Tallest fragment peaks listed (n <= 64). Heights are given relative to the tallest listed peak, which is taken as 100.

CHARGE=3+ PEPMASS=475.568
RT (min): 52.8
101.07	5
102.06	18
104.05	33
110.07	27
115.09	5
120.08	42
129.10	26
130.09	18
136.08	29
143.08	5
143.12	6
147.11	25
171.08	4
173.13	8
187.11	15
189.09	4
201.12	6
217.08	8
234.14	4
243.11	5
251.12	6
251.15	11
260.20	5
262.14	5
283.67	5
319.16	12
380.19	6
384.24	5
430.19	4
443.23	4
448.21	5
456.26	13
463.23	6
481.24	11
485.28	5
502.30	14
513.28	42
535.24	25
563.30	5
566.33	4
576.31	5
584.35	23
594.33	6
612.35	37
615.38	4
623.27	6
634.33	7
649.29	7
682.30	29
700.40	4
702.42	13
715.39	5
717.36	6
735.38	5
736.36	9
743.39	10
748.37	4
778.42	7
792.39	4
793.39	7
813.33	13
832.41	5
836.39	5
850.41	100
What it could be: {"RAIDGVMFSEGDK": "99%"}
Molecular formula: C60H97N17O21S
Calculated mass: 1423.6766 Da
Share of listed intensity explained: 47%
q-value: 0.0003
Species: Mus musculus
Order taken from the database: R1-D4
Fragment assignments: 102.06: imm(E), 104.05: imm(M), 120.08: imm(F), 129.10: y1-H2O, 130.09: y1-NH3, 147.11: y1, 262.14: y2, 319.16: y3, 430.19: y4-H2O, 448.21: y4, 456.26: b4, 513.28: b5, 535.24: y5, 584.35: a6, 594.33: b6-H2O, 612.35: b6, 682.30: y6, 715.39: a7, 743.39: b7
Likely also present: IHETIESINQLK (3+, m/z 475.60): 251.15: b2, 260.20: y2, 380.19: b3, 481.24: b4, 502.30: y4, 615.38: y5, 702.42: y6

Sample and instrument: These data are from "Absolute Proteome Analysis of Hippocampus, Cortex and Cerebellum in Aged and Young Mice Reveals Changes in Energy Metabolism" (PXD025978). The sample derives from Mus musculus. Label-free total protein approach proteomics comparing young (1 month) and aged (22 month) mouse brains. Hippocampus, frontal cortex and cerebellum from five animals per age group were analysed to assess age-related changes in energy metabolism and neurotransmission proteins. The sample: strain: C57BL/10J; extract: SDS lysate, MED FASP LysC and trypsin digest. The peptides result from digestion with trypsin. Mass spectrometer: Q Exactive HF. Fragmentation method: HCD.